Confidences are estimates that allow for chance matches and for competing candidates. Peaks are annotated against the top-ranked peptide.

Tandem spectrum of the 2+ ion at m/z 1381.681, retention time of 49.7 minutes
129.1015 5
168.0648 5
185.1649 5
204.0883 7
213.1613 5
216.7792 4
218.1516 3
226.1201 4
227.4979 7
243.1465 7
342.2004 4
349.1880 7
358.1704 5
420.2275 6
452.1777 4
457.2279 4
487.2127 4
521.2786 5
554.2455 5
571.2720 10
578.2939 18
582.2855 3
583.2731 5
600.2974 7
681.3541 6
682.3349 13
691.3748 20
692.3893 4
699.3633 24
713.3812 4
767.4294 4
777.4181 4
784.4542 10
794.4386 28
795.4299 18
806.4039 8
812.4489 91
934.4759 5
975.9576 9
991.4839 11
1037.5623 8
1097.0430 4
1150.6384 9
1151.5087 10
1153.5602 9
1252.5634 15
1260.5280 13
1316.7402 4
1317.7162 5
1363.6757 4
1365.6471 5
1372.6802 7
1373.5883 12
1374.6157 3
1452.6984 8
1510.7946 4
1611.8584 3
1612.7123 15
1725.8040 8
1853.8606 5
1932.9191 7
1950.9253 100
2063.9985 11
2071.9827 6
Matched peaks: {"218.15": "y2", "349.19": "y3", "420.23": "y4", "521.28": "y5", "578.29": "y6", "691.37": "y7", "806.40": "y8", "934.48": "y10", "991.48": "y11", "1151.51": "y12", "1252.56": "y13", "1365.65": "y14", "1452.70": "y15", "1612.71": "y16", "1725.80": "y17", "1853.86": "y19", "1950.93": "y20", "975.96": "y20^2", "2064.00": "y21", "1153.56": "y23^2", "213.16": "b2", "342.20": "b3", "457.23": "b4", "571.27": "b5", "699.36": "b6", "812.45": "b7", "1037.56": "b10", "1150.64": "b11", "1510.79": "b14", "1611.86": "b15", "2071.98": "b20", "129.10": "y1-H2O", "1932.92": "y20-H2O", "554.25": "b5-NH3", "681.35": "b6-H2O", "682.33": "b6-NH3", "794.44": "b7-H2O", "795.43": "b7-NH3", "185.16": "a2", "784.45": "a7", "1372.68": "p-H2O^2", "226.12": "int. PGA", "243.15": "int. NK", "358.17": "int. DNK", "487.21": "int. EDNK"}
Best match: VLEDNKLPGAIC(+57.02)SLTC(+57.02)GGADIGTAMAK, probability 99%
Calculated monoisotopic mass: 2761.3449 Da; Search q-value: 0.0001; From protein: Alpha-aminoadipic semialdehyde dehydrogenase (ALDH7A1, Q2KJC9); Location: 237-263; Residues the ladder does not order: V1-L2, G9-A10, G18-A19, A26-K27

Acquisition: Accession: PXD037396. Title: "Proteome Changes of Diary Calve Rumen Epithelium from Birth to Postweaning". Material from Bos taurus was analysed. The sample: strain: Holstein; material: rumen epithelium. Proteolytic enzyme: trypsin. Acquisition: HCD on Q Exactive HF.